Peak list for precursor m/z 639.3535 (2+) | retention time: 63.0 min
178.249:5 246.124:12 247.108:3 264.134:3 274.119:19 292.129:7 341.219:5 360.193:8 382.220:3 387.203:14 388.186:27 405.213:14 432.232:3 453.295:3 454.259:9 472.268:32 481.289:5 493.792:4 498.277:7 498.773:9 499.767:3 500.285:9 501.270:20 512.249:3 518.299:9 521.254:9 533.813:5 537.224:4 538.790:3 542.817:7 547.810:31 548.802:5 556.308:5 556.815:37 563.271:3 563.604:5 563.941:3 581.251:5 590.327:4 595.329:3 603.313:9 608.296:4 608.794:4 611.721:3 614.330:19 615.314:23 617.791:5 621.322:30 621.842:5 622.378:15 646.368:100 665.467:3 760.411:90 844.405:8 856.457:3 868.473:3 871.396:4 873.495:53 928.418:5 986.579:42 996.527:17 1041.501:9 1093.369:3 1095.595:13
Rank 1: QYILNPRQVF (confident)
Modified residues: none; Chemical formula: C60H92N16O15; Matched intensity: 69%; Taxon: Homo sapiens; Stretches of unproven order: Q1-Y2, P6-V9
Peak assignments: 646.368 (y5), 760.411 (y6), 873.495 (y7), 986.579 (y8), 556.815 (b9++), 547.810 (b9-H2O++), 388.186 (b3-NH3), 615.314 (b5-NH3), 501.270 (b4-NH3), 274.119 (b2-H2O), 614.330 (b5-H2O), 996.527 (b8-NH3), 405.213 (b3), 387.203 (b3-H2O), 1095.595 (b9-NH3), 518.299 (b4), 500.285 (b4-H2O), 292.129 (b2), 498.277 (b8-H2O++), 341.219 (int. ILN), 481.289 (int. LNPR), 493.792 (y8++), 264.134 (a2), 382.220 (int. PRQ), 868.473 (b7-NH3)

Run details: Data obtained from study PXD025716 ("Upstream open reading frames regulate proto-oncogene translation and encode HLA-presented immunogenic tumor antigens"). Organism of origin: Homo sapiens. The sample: material: CD34-enriched hematopoietic progenitor cells from mobilized blood; clinical group: benign (no hematological malignancy); extract: HLA class I peptides (W6/32 immunoaffinity); method: nano-LC-MS/MS, Orbitrap Fusion Lumos, CID, positive. Sample preparation did not include digestion with a protease. Peptide fragmentation: CID.